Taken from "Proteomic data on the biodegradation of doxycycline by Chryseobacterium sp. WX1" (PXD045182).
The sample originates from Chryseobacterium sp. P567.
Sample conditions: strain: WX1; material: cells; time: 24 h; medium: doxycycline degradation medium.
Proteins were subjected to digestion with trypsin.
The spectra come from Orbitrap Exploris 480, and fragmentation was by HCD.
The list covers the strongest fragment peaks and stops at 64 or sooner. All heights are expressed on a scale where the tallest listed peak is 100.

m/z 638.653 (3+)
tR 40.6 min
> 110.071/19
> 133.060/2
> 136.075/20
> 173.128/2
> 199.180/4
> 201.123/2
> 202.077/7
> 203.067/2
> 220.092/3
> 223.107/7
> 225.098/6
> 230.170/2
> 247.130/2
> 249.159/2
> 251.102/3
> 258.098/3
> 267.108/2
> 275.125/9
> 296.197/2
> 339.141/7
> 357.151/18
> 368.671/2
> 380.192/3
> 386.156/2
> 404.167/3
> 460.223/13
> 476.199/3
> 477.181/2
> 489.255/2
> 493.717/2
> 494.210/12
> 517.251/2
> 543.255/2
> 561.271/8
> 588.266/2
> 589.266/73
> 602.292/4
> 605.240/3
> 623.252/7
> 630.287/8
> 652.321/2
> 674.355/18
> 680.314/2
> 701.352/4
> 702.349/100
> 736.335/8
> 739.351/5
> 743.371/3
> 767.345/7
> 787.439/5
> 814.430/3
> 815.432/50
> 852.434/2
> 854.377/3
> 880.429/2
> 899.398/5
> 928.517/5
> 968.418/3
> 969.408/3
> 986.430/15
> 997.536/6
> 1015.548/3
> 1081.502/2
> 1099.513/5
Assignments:
y1 133.06
y2 220.09
y3 357.15
y4 494.21
y5 623.25
y6 736.34
y6²⁺ 368.67
y7 899.40
y8 986.43
y8²⁺ 493.72
y9 1099.51
b2 460.22
b3 589.27
b4 702.35
b5 815.43
b6 928.52
b7 1015.55
y2-NH3 203.07
y3-H2O 339.14
y4-H2O 476.20
y4-NH3 477.18
y5-H2O 605.24
y8-H2O 968.42
y8-NH3 969.41
y9-H2O 1081.50
b7-H2O 997.54
a3 561.27
a4 674.36
a5 787.44
internal IS-CO 173.13
internal IS 201.12
internal SY-CO 223.11
internal HS 225.10
internal HH-CO 247.13
internal SY 251.10
internal EH 267.11
internal HH 275.13
internal LEH 380.19
internal EHH-H2O 386.16
internal EHH 404.17
internal LEHH 517.25
internal YLEH 543.26
Imm-H 110.07
Imm-Y 136.08
intact tag 230.17
Best candidate: [+229.1629]-DDEIIISYLEHHSN - 0.99
Modifications: a TMT 6/10/11-plex tag on the N-terminus
Elemental formula: C81[13C]4H129N20[15N]O29
Share of listed intensity explained: 88%
Cleavages seen: 12 of 13
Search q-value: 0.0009
Specificity: one end was not made by the enzyme
Residues the ladder does not order: D1-D2